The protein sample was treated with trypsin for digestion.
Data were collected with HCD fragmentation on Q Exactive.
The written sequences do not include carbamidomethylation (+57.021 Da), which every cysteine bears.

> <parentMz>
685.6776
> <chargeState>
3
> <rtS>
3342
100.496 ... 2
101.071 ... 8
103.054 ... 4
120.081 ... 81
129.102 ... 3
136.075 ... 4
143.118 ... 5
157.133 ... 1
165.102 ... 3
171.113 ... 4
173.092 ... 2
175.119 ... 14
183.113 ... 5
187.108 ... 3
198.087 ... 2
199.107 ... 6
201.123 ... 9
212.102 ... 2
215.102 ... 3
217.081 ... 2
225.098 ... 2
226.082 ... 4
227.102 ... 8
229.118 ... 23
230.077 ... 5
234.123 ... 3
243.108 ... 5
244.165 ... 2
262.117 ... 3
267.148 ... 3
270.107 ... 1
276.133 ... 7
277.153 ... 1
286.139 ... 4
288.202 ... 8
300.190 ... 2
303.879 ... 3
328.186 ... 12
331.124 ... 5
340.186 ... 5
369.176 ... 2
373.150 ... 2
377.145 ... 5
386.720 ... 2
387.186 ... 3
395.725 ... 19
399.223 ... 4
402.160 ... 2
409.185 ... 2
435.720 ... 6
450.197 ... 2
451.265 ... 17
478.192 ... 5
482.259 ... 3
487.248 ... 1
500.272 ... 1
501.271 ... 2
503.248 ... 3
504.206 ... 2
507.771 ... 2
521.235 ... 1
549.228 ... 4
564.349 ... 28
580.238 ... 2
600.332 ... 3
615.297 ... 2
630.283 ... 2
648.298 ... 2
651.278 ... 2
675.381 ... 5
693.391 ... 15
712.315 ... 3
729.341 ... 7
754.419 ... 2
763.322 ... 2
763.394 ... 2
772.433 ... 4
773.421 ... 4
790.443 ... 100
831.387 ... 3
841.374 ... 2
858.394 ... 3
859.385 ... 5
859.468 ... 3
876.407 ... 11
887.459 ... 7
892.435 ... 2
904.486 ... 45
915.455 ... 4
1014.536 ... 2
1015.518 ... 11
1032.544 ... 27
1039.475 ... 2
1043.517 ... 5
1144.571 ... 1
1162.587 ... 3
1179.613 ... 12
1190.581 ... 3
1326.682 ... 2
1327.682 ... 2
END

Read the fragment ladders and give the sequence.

In neutral form, the 3+ precursor at m/z 685.6776 has a mass of 2054.011 Da.

In the y series, reading runs from the C-terminus and begins at water plus a proton (19.018):
y1 175.119: +156.101 = R
y2 288.202: +113.083 = L/I
y3 451.265: +163.063 = Y
y4 564.349: +113.084 = L/I
y5 693.391: +129.042 = E
y6 790.443: +97.052 = P
y7 904.486: +114.043 = N
y8 1032.544: +128.058 = Q
y9 1179.613: +147.069 = F
y10 1326.682: +147.069 = F
Mass difference, last y ion to MH+: 728.34 = an open gap

b ions: N-terminus first, starting mass one proton (1.007):
b2 229.118: +228.111 = a mass that would fit D + L/I, or E + V, or M + P
b3 328.186: +99.068 = V
b4 399.223: +71.037 = A
b5 500.272: +101.049 = T
b6 615.297: +115.025 = D
b7 729.341: +114.044 = N
b8 876.407: +147.066 = F

These steps get as far as [228.111 Da]VATDNFFQNPELYLR, leaving the gaps open. L is written for L/I.

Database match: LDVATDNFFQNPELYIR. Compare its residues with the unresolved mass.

Gap 228.111 -> LD (228.111)
The whole peptide comes to 2054.011 Da, against 2054.011 measured.

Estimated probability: 0.99
Identified fragments: y1 = 175.119; y2 = 288.202; y3 = 451.265; y4 = 564.349; y5 = 693.391; y6 = 790.443; y6++ = 395.725; y7 = 904.486; y8 = 1032.544; y9 = 1179.613; y10 = 1326.682; b2 = 229.118; b3 = 328.186; b4 = 399.223; b5 = 500.272; b6 = 615.297; b7 = 729.341; b8 = 876.407; y5-H2O = 675.381; y6-H2O = 772.433; y6-NH3 = 773.421; y6-H2O++ = 386.720; y7-NH3 = 887.459; y8-H2O = 1014.536; y8-NH3 = 1015.518; y8-H2O++ = 507.771; y9-NH3 = 1162.587; b5-H2O = 482.259; b7-NH3 = 712.315; b8-H2O = 858.394; b8-NH3 = 859.385; a2 = 201.123; a3 = 300.190; VA-CO internal = 143.118; VA internal = 171.113; AT internal = 173.092; DV-CO internal = 187.108; PE-CO internal = 199.107; NP internal = 212.102; DV internal = 215.102; TD internal = 217.081; PE internal = 227.102; DN internal = 230.077; NF-CO internal = 234.123; QN internal = 243.108; NF internal = 262.117; FQ internal = 276.133; LY internal = 277.153; DVA internal = 286.139; TDN internal = 331.124; PEL internal = 340.186; DNF internal = 377.145; DVAT internal = 387.186; ATDN internal = 402.160; NFF internal = 409.185; TDNF internal = 478.192; PELY internal = 503.248; imm Q = 101.071; imm F = 120.081; imm Y = 136.075; y10 isotope = 1327.682